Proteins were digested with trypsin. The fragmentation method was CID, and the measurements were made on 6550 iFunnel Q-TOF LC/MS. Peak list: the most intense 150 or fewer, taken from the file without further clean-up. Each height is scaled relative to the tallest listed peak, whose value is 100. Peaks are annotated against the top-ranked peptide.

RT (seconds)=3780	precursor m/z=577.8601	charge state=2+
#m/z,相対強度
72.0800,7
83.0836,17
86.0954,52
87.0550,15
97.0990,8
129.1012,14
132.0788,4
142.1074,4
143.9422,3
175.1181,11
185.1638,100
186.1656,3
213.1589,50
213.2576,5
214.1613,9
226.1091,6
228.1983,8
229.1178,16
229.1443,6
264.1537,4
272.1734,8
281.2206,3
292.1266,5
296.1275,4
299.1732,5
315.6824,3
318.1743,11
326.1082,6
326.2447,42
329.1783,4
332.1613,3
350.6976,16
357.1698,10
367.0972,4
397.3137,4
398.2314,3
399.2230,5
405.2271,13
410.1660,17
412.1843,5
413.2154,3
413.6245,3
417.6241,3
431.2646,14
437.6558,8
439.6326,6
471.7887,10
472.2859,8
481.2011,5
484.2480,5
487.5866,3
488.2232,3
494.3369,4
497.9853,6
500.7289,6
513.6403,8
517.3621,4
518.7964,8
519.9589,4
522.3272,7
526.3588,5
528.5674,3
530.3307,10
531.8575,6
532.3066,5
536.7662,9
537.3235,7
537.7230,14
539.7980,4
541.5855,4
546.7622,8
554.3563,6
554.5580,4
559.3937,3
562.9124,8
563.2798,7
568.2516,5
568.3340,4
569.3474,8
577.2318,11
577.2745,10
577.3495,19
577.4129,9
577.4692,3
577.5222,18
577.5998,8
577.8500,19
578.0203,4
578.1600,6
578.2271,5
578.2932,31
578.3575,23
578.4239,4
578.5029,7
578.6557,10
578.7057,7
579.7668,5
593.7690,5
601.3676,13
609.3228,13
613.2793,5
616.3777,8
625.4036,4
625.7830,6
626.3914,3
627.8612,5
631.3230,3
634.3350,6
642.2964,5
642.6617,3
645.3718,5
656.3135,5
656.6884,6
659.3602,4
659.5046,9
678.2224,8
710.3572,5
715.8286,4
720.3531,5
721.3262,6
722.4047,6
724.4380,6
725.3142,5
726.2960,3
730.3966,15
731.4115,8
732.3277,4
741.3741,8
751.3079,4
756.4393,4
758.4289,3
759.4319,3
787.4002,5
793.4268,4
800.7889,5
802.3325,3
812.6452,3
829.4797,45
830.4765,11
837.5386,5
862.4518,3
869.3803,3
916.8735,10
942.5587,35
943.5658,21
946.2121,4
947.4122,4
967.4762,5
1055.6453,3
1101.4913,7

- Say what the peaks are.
    318.17 y3+
  431.26 y4+
  530.33 y5+
  601.37 y6+
  730.40 y7+
  829.48 y8+
  942.56 y9+
  471.79 y9++
  1055.65 y10+
  213.16 b2+
  326.24 b3+
  554.36 b5+
  625.40 b6+
  837.54 b8+
  129.10 y1-H2O+
  185.16 a2+
  526.36 a5+
  569.35 precursor-NH3++
  229.12 internal VE
  399.22 internal VEAV
  72.08 immonium V
  86.10 immonium L/I
  87.06 immonium N
  186.17 a2+ iso1
  214.16 b2+ iso1
  472.29 y9++ iso1
  830.48 y8+ iso1
  943.57 y9+ iso1

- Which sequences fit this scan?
  1. VIIVEAVIGNK	0.99